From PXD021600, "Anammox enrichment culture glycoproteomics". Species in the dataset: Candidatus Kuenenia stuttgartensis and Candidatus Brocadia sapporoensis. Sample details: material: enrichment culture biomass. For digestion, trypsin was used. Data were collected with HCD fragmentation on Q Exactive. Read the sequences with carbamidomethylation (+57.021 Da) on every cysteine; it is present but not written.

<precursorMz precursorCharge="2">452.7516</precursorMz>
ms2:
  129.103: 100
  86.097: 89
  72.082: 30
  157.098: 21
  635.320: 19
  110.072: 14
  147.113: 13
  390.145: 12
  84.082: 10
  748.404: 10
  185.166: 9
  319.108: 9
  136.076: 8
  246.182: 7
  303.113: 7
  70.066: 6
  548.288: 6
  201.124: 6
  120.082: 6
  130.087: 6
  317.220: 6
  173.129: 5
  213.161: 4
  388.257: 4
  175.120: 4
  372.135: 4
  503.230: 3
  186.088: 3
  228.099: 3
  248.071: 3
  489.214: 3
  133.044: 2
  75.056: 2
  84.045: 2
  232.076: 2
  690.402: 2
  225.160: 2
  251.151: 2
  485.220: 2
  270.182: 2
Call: GVLSCAAVK (confidence 99%)
Error: +4.3 ppm | Share of listed intensity explained: 85% | Bonds covered: 7 of 8 | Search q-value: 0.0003 | Precursor neutral mass: 903.489 Da
Ions assigned: 72.082 V immonium | 84.082 K-NH3 immonium | 86.097 L/I immonium | 129.103 a2 | 130.087 y1-NH3 | 133.044 C(cam) immonium | 147.113 y1 | 157.098 b2 | 173.129 int(LS-CO) | 185.166 int(VL-CO) | 201.124 int(LS) | 213.161 int(VL) | 232.076 int(CA) | 246.182 y2 | 248.071 int(SC) | 270.182 b3 | 303.113 int(CAA) | 317.220 y3 | 319.108 int(SCA) | 388.257 y4 | 390.145 int(SCAA) | 548.288 y5 | 635.320 y6 | 748.404 y7